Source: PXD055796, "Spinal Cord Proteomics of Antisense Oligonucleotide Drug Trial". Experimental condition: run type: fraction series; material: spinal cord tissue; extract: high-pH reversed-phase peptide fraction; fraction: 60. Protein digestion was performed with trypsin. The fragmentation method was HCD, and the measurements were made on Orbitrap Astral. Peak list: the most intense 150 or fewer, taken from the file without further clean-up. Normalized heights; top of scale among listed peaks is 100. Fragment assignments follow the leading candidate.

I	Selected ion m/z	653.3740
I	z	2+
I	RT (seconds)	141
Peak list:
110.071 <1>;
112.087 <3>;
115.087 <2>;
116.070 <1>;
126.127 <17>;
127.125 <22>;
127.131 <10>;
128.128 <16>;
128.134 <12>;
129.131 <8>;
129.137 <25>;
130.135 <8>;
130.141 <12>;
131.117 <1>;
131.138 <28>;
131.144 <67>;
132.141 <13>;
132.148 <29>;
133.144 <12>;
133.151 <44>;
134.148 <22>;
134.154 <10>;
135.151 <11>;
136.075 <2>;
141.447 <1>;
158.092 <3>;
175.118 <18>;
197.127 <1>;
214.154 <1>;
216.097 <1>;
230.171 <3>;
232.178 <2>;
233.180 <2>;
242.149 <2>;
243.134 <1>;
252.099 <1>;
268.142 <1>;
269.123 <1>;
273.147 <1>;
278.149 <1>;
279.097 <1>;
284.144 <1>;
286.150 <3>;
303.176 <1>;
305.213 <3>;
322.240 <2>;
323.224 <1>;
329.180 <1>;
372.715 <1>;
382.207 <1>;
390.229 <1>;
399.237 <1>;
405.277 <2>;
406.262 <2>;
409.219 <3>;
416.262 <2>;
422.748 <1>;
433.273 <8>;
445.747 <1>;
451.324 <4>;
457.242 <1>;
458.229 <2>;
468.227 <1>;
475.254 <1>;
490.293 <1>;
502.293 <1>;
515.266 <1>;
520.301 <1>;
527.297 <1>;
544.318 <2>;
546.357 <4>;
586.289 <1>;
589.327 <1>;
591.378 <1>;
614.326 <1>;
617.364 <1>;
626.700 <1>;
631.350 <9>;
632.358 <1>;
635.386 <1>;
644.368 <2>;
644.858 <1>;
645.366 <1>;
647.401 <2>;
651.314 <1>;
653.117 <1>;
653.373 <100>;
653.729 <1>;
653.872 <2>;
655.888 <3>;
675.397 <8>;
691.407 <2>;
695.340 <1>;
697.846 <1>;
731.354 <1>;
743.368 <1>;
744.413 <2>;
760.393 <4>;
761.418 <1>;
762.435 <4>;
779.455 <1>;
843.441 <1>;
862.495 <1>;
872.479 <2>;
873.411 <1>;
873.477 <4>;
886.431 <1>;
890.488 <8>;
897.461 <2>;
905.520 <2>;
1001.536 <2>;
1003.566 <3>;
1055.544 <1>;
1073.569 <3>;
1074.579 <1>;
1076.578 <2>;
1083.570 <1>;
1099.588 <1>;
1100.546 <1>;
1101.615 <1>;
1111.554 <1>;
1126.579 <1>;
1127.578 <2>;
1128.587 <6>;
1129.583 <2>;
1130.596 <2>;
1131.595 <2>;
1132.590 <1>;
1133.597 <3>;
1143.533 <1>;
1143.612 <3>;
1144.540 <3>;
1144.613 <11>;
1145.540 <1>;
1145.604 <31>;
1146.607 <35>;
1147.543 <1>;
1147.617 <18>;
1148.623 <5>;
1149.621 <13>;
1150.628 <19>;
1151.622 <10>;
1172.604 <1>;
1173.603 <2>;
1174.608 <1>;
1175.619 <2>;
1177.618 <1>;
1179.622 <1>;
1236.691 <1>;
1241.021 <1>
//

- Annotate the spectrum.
  112.087 = R-NH3 immonium, 126.127 = reporter ion, 127.125 = reporter ion, 127.131 = reporter ion, 128.128 = reporter ion, 128.134 = reporter ion, 129.131 = reporter ion, 129.137 = reporter ion, 130.135 = reporter ion, 130.141 = reporter ion, 131.138 = reporter ion, 131.144 = reporter ion, 132.141 = reporter ion, 132.148 = reporter ion, 133.144 = reporter ion, 133.151 = reporter ion, 134.148 = reporter ion, 134.154 = reporter ion, 135.151 = reporter ion, 158.092 = y1-NH3, 175.118 = y1, 286.150 = y2-NH3, 303.176 = y2, 305.213 = whole tag, 329.180 = internal-SQL, 399.237 = y3-NH3, 405.277 = a1, 416.262 = y3, 433.273 = b1, 457.242 = internal-SQLQ, 527.297 = y4-NH3, 544.318 = y4, 546.357 = b2, 614.326 = y5-NH3, 631.350 = y5, 632.358 = y5 M+1, 644.368 = p-H2O^2, 644.858 = p-NH3^2, 645.366 = p-NH3^2 M+1, 647.401 = a3, 653.373 = p^2, 653.872 = p^2 M+1, 675.397 = b3, 743.368 = y6-NH3, 744.413 = b4-H2O, 760.393 = y6, 762.435 = b4, 862.495 = a5, 872.479 = b5-H2O, 873.477 = y7, 890.488 = b5, 1003.566 = b6

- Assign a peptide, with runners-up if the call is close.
  (+304.21)-QLESQLQR
Match confidence: firm

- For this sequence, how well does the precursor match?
  The calculated m/z equals 653.3759; accordingly, the error equals -3.0 ppm.

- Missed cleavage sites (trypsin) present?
  Count: 0.